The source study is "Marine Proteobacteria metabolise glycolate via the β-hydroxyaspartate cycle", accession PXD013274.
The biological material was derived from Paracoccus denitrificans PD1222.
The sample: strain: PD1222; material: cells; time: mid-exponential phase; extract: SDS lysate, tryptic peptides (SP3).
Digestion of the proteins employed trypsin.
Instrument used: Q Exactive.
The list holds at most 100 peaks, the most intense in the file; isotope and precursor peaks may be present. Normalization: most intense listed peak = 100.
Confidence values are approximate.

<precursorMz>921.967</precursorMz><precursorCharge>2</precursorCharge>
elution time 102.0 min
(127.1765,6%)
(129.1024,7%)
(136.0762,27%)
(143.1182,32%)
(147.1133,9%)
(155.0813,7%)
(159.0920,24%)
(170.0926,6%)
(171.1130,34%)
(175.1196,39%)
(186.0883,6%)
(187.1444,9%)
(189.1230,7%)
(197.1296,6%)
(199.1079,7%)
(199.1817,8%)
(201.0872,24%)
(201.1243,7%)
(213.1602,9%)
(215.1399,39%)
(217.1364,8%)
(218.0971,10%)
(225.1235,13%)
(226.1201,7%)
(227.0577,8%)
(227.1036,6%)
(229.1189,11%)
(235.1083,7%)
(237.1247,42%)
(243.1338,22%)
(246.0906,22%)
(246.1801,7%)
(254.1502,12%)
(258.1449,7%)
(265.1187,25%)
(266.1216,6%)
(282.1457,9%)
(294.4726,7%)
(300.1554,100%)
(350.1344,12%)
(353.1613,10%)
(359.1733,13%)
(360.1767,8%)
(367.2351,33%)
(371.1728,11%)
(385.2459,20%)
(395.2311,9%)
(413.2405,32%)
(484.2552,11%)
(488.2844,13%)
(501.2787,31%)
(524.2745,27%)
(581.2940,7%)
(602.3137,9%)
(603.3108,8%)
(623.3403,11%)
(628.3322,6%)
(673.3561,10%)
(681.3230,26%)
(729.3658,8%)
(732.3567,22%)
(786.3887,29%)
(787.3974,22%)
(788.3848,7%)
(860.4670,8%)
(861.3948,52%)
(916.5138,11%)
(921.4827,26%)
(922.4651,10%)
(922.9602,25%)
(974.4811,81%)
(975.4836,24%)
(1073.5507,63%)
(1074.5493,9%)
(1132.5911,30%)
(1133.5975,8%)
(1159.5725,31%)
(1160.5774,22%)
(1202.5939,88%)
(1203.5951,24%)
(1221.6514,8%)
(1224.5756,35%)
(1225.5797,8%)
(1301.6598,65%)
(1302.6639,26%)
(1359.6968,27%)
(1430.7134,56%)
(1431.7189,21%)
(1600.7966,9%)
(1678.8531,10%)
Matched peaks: 175.1196 y1+; 488.2844 y4+; 732.3567 y6+; 861.3948 y7+; 974.4811 y8+; 1073.5507 y9+; 1202.5939 y10+; 1301.6598 y11+; 1430.7134 y12+; 1600.7966 y14+; 243.1338 b2+; 300.1554 b3+; 413.2405 b4+; 225.1235 b2-H2O+; 282.1457 b3-H2O+; 395.2311 b4-H2O+; 524.2745 b5-H2O+; 623.3403 b6-H2O+; 215.1399 a2+; 385.2459 a4+; 143.1182 int LG-CO; 171.1130 int LG; 201.1243 int EV-CO; 213.1602 int VL; 229.1189 int EV; 975.4836 y8+ M+1; 1074.5493 y9+ M+1; 1203.5951 y10+ M+1; 1302.6639 y11+ M+1; 1431.7189 y12+ M+1
Best candidate: ELGLEVEVLEEDELAR
ID confidence: 0.99
Other contenders: none close
Mods: none; Matched intensity: 53%; Protein: Probable cytosol aminopeptidase (pepA, A1B0H0); Location: 243-258; Taxon: Paracoccus denitrificans; Residues the ladder does not order: E1-L2, E11-D12, E13-A15